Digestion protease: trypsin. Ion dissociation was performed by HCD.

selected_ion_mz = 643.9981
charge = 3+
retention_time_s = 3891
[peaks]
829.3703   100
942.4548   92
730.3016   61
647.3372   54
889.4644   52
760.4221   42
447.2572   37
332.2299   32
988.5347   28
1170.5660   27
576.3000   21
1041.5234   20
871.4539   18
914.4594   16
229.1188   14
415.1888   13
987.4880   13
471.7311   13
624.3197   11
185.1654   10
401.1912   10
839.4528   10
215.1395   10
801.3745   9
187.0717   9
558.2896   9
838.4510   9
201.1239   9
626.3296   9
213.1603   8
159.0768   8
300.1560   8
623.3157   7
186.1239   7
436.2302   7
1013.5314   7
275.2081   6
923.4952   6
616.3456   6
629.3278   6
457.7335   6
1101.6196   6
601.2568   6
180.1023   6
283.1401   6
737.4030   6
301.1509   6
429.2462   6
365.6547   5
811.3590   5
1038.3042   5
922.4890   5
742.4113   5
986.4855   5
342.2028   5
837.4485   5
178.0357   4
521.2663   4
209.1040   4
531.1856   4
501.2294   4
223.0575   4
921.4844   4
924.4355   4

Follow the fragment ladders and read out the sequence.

Precursor m/z 643.9981, charge 3+, neutral mass 1928.972 Da.

y ladder (C-terminus first), start = water + proton (19.018):
y2 275.2081: +256.1903 = possibly K + K
y3 332.2299: +57.0218 = G
y4 447.2572: +115.0273 = possibly D
y5 576.3000: +129.0428 = E
y6 647.3372: +71.0372 = A
y7 760.4221: +113.0849 = L/I
y8 889.4644: +129.0423 = E
y9 988.5347: +99.0703 = V
y10 1101.6196: +113.0849 = L/I
From the end of the y ladder to the whole peptide (MH+): 828.36 = a gap of unknown composition

b series, N-terminal residue first, counted from a proton (1.007):
b 601.2568: +600.2495 = a gap of unknown composition
b 730.3016: +129.0448 = E
b 829.3703: +99.0687 = V
b 942.4548: +113.0845 = L/I
b 1041.5234: +99.0686 = V
b 1170.5660: +129.0426 = E

Result: (600.2495 Da)EVLVELAE(115.0273 Da)G(256.1903 Da), incomplete where a mass is shown. Mass does not tell L from I, so L stands for either.

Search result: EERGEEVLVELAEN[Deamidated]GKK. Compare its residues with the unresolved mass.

600.2495 Da is EERGE, whose residues add up to 600.250.
115.0273 Da is N[Deamidated], whose residues add up to 115.027.
256.1903 Da is KK, whose residues add up to 256.190.
Calculated mass 1928.969 Da; observed 1928.972 Da.

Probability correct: 0.98
What each peak is: 159.0768 (internal GE-CO) | 185.1654 (internal VL-CO) | 186.1239 (internal GK) | 187.0717 (internal GE) | 201.1239 (internal EV-CO) | 213.1603 (internal VL) | 229.1188 (internal EV) | 275.2081 (y2) | 301.1509 (internal N[Deamidated]GK) | 332.2299 (y3) | 342.2028 (internal EVL) | 365.6547 (b6++) | 429.2462 (y4-H2O) | 436.2302 (y8-H2O++) | 447.2572 (y4) | 471.7311 (b8++) | 521.2663 (b9++) | 558.2896 (y5-H2O) | 576.3000 (y5) | 601.2568 (b5) | 629.3278 (y6-H2O) | 647.3372 (y6) | 730.3016 (b6) | 742.4113 (y7-H2O) | 760.4221 (y7) | 801.3745 (a7) | 811.3590 (b7-H2O) | 829.3703 (b7) | 871.4539 (y8-H2O) | 889.4644 (y8) | 914.4594 (a8) | 924.4355 (b8-H2O) | 942.4548 (b8) | 988.5347 (y9) | 1013.5314 (a9) | 1041.5234 (b9) | 1101.6196 (y10) | 1170.5660 (b10)